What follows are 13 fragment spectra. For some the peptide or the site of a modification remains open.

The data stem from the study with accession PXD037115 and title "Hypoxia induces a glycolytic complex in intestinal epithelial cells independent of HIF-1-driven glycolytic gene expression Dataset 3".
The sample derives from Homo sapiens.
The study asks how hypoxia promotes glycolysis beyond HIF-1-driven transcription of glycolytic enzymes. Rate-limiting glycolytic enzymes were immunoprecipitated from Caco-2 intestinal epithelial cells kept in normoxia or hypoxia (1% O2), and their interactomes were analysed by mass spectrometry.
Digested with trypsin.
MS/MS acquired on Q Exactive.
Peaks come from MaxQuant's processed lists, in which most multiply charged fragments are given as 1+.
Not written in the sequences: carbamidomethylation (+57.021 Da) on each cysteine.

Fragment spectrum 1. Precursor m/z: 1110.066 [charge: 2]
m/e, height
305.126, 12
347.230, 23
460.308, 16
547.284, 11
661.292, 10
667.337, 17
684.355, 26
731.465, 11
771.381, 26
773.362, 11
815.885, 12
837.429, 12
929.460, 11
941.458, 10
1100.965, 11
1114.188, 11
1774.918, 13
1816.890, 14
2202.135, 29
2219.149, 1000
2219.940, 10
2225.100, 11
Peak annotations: 347.230 y3, 460.308 y4, 731.465 y7, 547.284 b5, 684.355 b6, 771.381 b7, 773.362 b17 2+, 2219.149 precursor
Peptide: GFQLTHSLGGGTGSGMGTLLISK
Assignment confidence: low
Competing matches: GFQLTHSLGGGTGSGMGTLLLSK - very low

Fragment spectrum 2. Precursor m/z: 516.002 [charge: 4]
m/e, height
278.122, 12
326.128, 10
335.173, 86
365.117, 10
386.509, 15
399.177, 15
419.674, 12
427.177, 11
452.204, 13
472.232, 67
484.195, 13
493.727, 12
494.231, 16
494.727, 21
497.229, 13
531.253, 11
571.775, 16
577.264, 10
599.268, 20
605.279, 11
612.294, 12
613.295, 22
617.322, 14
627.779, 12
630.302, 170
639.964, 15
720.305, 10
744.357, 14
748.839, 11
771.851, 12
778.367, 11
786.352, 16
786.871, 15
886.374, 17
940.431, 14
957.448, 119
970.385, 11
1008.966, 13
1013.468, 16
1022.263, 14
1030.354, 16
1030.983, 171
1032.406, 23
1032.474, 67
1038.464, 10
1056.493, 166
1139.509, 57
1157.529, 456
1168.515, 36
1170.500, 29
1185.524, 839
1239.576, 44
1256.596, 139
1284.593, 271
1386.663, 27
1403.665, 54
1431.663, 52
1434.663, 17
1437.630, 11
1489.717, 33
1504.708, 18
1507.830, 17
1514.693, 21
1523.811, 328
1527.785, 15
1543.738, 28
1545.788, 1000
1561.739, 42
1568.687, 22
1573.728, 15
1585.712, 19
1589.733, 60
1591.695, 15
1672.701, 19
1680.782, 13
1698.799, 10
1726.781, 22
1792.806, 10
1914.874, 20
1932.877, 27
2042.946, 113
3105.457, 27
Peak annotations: nothing assigned
Peptide: none found

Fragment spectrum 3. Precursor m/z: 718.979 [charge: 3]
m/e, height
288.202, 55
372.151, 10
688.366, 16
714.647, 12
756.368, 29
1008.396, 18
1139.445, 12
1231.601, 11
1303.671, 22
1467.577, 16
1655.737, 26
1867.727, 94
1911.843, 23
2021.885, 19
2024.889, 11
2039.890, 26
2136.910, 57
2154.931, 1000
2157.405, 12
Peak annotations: 288.202 y2, 688.366 y6, 1911.843 y17, 2039.890 y18, 372.151 b3, 1008.396 b9, 1139.445 b10, 1467.577 b13, 1867.727 b17, 2021.885 y18-H2O, 2154.931 precursor
Peptide: DQQEAALVDMVNDGVEDLR with a calcium ion in place of two protons (+37.947 Da); the site is not settled
Assignment confidence: low
Competing matches: none in contention

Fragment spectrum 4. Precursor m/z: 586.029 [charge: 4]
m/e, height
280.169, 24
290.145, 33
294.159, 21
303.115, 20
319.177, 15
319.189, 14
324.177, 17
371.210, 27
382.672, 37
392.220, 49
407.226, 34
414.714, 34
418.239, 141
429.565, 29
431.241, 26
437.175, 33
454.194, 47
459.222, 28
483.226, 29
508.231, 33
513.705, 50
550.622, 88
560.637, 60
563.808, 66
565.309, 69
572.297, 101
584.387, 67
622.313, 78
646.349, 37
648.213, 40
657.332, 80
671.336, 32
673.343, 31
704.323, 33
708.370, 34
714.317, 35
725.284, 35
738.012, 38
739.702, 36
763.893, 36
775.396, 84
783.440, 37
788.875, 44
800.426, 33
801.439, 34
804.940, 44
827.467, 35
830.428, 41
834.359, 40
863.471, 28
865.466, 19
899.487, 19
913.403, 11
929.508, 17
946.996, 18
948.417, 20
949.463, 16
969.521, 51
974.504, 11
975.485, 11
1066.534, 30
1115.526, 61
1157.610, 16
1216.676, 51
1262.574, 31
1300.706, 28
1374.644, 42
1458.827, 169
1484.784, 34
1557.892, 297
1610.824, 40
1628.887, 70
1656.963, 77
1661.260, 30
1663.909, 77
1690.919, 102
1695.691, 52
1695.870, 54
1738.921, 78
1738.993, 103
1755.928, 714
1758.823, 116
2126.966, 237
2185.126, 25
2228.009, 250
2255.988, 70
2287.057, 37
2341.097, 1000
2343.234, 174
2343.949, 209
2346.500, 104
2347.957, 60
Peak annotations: 290.145 y2, 418.239 y3, 646.349 y5, 775.396 y6, 2126.966 y17, 2228.009 y18, 622.313 b11 2+, 2341.097 precursor
Peptide: LTGIKHELQANCYEEVKDR and a calcium ion in place of two protons (+37.947 Da), position not fixed by the fragments
Assignment confidence: low
Competing matches: none in contention

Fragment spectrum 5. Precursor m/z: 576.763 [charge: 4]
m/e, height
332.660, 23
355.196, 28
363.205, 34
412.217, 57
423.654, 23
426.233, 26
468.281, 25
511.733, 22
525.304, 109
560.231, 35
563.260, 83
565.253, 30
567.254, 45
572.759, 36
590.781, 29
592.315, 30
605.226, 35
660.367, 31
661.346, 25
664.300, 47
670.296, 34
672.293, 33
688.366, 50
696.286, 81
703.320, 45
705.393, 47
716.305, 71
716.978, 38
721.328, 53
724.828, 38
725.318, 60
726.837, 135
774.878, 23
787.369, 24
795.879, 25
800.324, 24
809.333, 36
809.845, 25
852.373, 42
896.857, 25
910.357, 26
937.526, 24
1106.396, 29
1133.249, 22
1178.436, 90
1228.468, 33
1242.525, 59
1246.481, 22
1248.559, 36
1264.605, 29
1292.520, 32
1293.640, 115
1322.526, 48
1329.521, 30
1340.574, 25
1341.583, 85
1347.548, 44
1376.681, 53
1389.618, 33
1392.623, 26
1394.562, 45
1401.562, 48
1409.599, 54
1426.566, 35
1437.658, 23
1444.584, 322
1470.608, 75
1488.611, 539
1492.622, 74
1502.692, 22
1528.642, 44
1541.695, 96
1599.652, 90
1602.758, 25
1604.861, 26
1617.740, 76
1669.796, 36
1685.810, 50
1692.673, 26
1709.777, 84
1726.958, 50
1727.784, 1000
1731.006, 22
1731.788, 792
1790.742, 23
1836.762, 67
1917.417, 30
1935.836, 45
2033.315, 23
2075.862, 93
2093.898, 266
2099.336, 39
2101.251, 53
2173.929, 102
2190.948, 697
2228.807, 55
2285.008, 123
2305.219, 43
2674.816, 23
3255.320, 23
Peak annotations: 563.260 y4, 664.300 y5, 332.660 y5 2+, 721.328 y6, 852.373 y7, 1106.396 y9, 696.286 y12 2+, 1488.611 y13, 1836.762 y16, 1935.836 y17, 2093.898 y19, 2190.948 y20, 468.281 b5, 525.304 b6, 688.366 b7, 703.320 y6-H2O, 1470.608 y13-H2O, 1599.652 y14-NH3, 800.324 y14-NH3 2+, 910.357 y16-NH3 2+, 2075.862 y19-H2O, 2173.929 y20-NH3, 355.196 internal-PSAV, 412.217 internal-PSAVG
Peptide: IPSAVGYQPTLATDMGTMQER plus a calcium ion in place of two protons (+37.947 Da), site not determined
Assignment confidence: fairly high
Competing matches: none in contention
From protein: ATP synthase F(1) complex subunit beta, mitochondrial (ATP5F1B, P06576)

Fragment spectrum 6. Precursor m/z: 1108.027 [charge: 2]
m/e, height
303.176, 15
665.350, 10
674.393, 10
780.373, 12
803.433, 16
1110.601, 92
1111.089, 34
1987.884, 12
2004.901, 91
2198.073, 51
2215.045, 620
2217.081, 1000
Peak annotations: 674.393 y6, 803.433 y7, 2004.901 y18, 665.350 b6, 780.373 b7, 1987.884 y18-NH3, 2215.045 precursor
Peptide: PLPEEVDETSAEDEGVSQRK
Assignment confidence: fairly high
Competing matches: none in contention
Chemical formula: C91H147N25O39
Theoretical neutral mass: 2214.0288 Da
Bonds covered: 5 of 19
From protein: Chloride intracellular channel protein 1 (CLIC1, O00299)

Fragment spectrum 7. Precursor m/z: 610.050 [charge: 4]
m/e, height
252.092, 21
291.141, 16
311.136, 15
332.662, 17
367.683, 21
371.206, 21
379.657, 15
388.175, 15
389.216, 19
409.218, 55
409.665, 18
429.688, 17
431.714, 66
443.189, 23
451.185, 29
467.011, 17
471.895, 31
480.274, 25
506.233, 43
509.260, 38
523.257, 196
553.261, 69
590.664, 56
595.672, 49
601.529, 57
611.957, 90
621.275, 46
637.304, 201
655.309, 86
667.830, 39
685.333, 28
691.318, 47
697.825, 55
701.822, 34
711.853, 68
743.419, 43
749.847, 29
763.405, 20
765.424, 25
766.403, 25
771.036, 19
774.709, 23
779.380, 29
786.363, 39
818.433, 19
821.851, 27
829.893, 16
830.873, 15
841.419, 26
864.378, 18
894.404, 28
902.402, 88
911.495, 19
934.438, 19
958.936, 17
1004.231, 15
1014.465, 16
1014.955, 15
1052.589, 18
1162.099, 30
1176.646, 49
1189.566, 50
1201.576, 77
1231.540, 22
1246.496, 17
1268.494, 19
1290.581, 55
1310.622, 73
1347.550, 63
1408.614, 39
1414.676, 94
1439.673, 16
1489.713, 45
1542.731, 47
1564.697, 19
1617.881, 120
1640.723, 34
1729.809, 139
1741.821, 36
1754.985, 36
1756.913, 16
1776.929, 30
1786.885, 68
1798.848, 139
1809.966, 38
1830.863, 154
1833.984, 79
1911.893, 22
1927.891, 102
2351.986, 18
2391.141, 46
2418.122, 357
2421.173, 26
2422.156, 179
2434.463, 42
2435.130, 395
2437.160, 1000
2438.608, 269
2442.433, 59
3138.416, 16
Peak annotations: 409.218 y3, 523.257 y4, 637.304 y5, 779.380 y7, 894.404 y8, 655.309 y12 2+, 711.853 y13 2+, 1911.893 y17, 389.216 b3, 902.402 b7, 506.233 y4-NH3, 691.318 y6-NH3, 371.206 b3-H2O, 509.260 b4-NH3, 443.189 b7-NH3 2+, 763.405 b13-H2O 2+
Peptide: QLFHPEQLITGKEDAANNYAR, carrying a sodium ion in place of a proton (+21.982 Da) at an undetermined site
Assignment confidence: fairly high
Competing matches: none in contention

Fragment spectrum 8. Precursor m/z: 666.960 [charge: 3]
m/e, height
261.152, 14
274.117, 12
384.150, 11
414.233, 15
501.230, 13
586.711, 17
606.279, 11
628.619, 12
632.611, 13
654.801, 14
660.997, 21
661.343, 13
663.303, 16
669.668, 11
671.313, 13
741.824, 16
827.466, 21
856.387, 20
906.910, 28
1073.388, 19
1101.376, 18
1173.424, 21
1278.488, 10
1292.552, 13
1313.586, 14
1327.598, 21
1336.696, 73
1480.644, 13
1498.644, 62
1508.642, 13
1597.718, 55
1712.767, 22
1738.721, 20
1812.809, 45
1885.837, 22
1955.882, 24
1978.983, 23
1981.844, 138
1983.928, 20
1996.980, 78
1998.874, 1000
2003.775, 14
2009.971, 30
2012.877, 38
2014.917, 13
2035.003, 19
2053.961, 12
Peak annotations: 261.152 y2, 827.466 y7, 414.233 y7 2+, 1498.644 y14, 1597.718 y15, 856.387 y16 2+, 1812.809 y17, 906.910 y17 2+, 628.619 y18 3+, 501.230 b5, 1101.376 b11, 1738.721 b17, 1480.644 y14-H2O, 384.150 b4-H2O, 1073.388 a11, 1998.874 precursor
Peptide: DATNVGDEGGFAPNILENK with a calcium ion in place of two protons (+37.947 Da) (unlocalised)
Assignment confidence: low
Competing matches: none in contention

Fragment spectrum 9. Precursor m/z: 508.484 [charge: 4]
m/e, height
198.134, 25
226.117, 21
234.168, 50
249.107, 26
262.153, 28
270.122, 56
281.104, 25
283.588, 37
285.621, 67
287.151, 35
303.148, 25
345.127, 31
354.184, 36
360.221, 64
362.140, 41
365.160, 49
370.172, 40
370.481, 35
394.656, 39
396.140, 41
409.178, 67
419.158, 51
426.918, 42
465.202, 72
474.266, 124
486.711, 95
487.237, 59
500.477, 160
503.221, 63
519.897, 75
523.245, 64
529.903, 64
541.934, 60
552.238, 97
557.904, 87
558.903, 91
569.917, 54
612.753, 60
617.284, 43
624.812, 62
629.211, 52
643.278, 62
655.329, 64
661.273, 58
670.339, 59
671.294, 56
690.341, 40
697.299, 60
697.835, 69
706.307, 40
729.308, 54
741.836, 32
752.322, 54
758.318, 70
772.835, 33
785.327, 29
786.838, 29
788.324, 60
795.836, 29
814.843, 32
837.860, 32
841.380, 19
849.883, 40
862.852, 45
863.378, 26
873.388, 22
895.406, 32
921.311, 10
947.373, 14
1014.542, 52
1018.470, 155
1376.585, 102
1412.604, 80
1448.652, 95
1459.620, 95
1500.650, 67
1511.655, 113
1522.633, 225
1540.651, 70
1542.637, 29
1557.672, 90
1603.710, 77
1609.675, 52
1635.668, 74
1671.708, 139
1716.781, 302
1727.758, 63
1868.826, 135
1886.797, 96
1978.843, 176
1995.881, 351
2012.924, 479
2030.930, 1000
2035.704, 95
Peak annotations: nothing assigned
Peptide: unidentified

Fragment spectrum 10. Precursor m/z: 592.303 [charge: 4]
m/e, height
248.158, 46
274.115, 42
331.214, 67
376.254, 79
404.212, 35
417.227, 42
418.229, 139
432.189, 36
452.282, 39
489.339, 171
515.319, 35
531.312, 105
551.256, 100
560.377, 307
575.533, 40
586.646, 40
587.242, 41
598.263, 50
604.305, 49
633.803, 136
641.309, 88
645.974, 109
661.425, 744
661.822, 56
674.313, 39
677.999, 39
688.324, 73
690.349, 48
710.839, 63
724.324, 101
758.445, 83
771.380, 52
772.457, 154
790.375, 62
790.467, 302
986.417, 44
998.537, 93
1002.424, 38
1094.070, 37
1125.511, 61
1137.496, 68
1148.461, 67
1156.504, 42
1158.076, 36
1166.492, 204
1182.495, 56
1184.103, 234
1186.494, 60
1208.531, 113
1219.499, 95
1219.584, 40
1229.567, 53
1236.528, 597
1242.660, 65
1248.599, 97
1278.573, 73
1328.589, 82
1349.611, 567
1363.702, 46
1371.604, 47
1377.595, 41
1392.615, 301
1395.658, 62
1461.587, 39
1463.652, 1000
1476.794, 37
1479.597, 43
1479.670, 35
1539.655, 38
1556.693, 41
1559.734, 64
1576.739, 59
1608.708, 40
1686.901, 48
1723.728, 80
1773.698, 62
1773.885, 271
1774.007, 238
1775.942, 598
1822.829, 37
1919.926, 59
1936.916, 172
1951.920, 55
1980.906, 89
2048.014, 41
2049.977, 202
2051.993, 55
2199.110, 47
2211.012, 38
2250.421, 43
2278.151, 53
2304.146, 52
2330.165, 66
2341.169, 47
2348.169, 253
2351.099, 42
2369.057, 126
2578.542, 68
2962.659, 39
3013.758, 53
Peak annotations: 248.158 y2, 376.254 y3, 489.339 y4, 560.377 y5, 661.425 y6, 331.214 y6 2+, 790.467 y7, 452.282 y8 2+, 432.189 b4, 1236.528 b11, 1349.611 b12, 1463.652 b13, 1576.739 b14, 772.457 y7-H2O, 2278.151 y20-NH3, 1148.461 b10-NH3, 1219.499 b11-NH3, 1208.531 a11
Peptide: AYT[Dehydrated]NFDAERDALNIETAIKTK
Assignment confidence: low
Competing matches: AYTNFDAE[Dehydrated]RDALNIETAIKTK - very low; AYTNFD[Dehydrated]AERDALNIETAIKTK - very low; AYTNFDAERD[Dehydrated]ALNIETAIKTK - very low

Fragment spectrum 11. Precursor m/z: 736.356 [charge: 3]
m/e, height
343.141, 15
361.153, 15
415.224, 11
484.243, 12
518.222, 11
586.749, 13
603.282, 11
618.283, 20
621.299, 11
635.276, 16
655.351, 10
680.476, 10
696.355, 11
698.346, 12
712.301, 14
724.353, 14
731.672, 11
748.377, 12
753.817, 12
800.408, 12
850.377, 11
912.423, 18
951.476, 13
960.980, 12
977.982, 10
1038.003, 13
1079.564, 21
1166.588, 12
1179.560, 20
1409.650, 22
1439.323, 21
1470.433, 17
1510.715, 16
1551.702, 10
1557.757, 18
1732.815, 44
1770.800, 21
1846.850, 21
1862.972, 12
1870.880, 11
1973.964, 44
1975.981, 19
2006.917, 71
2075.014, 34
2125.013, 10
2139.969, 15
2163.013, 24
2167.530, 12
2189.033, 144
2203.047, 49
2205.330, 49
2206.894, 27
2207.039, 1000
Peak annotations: 696.355 y6, 912.423 y8, 1732.815 y15, 1973.964 y17, 2075.014 y18, 1038.003 y18 2+, 361.153 b3, 621.299 b5, 1409.650 b12, 1510.715 b13, 343.141 b3-H2O, 603.282 b5-H2O
Peptide: MTQLFTKVESEDTSSLFDK via the M+1 peak
Assignment confidence: fairly high
Competing matches: none in contention
Chemical formula: C96H152N22O35S
Theoretical neutral mass: 2205.0511 Da
Bonds covered: 8 of 18
From protein: Hypoxia-inducible factor 1-alpha (HIF1A, Q16665)

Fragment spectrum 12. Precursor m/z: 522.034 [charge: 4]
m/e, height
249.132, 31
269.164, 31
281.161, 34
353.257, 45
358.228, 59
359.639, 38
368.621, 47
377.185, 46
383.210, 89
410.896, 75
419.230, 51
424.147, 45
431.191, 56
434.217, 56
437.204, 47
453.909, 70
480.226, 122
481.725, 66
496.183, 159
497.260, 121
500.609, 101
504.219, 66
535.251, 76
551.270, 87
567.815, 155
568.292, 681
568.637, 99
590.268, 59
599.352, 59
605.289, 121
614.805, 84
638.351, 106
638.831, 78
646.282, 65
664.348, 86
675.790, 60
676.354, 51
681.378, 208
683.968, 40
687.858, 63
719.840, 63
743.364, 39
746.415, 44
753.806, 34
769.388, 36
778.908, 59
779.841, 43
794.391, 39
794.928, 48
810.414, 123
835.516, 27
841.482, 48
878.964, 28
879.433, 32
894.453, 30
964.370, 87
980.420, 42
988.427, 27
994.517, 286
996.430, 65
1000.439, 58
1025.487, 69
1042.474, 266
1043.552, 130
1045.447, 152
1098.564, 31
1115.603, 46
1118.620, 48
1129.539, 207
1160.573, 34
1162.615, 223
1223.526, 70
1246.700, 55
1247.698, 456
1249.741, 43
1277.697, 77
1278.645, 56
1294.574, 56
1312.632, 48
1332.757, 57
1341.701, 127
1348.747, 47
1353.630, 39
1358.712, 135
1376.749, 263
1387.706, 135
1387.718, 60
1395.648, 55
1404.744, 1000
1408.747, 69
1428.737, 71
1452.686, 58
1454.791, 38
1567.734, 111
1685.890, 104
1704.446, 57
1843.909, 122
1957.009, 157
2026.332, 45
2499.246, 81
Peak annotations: nothing assigned
Peptide: no peptide assigned

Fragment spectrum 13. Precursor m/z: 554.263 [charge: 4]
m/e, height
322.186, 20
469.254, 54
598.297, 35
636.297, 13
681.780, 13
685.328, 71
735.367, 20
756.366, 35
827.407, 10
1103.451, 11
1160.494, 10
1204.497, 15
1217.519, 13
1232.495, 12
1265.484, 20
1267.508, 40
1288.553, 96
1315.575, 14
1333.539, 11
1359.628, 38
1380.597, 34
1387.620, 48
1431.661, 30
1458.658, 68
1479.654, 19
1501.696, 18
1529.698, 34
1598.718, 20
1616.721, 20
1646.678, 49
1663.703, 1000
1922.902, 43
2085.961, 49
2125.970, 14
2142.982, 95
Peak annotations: 322.186 y2, 469.254 y3, 598.297 y4, 685.328 y5, 756.366 y6, 827.407 y7, 1267.508 y11, 1380.597 y12, 1479.654 y13, 1922.902 y17, 2085.961 y18, 2142.982 y19, 636.297 b6, 735.367 b7, 1288.553 b12, 1387.620 b13, 1458.658 b14, 1529.698 b15, 1616.721 b16, 2125.970 y19-NH3, 1598.718 b16-H2O, 1359.628 a13, 1501.696 a15
Peptide: AGYTDKVVIGMDVAASEFFR and a potassium ion in place of a proton (+37.956 Da), position not fixed by the fragments
Assignment confidence: fairly high
Competing matches: none in contention
From protein: Alpha-enolase (ENO1, P06733)